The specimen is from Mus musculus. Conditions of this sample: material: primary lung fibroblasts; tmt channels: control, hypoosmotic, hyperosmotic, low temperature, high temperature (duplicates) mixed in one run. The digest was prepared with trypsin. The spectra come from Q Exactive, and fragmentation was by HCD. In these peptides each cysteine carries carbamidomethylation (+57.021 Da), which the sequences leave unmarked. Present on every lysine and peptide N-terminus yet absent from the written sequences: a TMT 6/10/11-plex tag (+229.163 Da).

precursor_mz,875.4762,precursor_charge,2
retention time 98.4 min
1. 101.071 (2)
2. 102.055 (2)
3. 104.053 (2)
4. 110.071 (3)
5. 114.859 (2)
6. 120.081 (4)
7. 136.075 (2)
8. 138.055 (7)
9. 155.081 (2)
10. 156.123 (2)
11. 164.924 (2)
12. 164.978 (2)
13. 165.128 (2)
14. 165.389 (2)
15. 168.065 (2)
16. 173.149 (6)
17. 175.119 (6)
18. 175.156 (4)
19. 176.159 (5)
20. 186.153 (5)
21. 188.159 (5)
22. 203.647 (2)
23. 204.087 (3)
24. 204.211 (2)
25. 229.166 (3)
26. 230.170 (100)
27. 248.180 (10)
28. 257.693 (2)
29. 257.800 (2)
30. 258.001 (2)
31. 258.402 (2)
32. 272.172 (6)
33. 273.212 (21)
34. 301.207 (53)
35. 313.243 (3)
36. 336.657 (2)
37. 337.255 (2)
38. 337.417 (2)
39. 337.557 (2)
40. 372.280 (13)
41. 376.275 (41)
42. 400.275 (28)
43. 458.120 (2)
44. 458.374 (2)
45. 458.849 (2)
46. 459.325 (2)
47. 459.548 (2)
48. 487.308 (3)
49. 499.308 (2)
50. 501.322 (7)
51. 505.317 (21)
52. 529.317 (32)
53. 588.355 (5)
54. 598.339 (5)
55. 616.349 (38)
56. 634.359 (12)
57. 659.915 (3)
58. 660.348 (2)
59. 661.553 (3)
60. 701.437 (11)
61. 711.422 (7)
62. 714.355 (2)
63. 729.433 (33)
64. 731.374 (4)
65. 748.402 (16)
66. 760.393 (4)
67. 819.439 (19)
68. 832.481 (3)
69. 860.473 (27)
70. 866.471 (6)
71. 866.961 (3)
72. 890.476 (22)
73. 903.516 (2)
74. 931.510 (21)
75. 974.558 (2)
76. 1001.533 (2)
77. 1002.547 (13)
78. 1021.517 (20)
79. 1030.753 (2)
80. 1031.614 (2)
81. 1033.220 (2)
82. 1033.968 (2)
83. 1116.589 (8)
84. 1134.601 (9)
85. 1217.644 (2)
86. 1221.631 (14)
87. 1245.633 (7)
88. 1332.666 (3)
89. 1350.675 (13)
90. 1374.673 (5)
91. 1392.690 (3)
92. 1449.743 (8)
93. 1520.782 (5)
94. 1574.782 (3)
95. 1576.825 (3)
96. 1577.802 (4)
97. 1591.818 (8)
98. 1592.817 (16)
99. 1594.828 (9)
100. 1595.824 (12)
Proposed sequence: AVESLMAANEEK (high)
Elemental formula: C69[13C]8H130N16[15N]2O25S
Calculated monoisotopic mass: 1748.9384 Da
Precursor error: -0.3 ppm
Intensity explained: 76%
Bonds covered: 11 of 11
Organism: Mus musculus
Residues the ladder does not order: none
Peaks accounted for: 102.055 [Imm-E], 104.053 [Imm-M], 230.170 [intact tag], 273.212 [a1], 301.207 [b1], 372.280 [a2], 376.275 [y1], 400.275 [b2], 487.308 [y2-H2O], 501.322 [a3], 505.317 [y2], 529.317 [b3], 588.355 [a4], 598.339 [b4-H2O], 616.349 [b4], 634.359 [y3], 701.437 [a5], 711.422 [b5-H2O], 729.433 [b5], 731.374 [y4-NH3], 748.402 [y4], 819.439 [y5], 832.481 [a6], 860.473 [b6], 866.471 [p-H2O²⁺], 866.961 [p-NH3²⁺], 890.476 [y6], 903.516 [a7], 931.510 [b7], 974.558 [a8], 1002.547 [b8], 1021.517 [y7], 1116.589 [b9], 1134.601 [y8], 1217.644 [a10], 1221.631 [y9], 1245.633 [b10], 1332.666 [y10-H2O], 1350.675 [y10], 1374.673 [b11], 1449.743 [y11]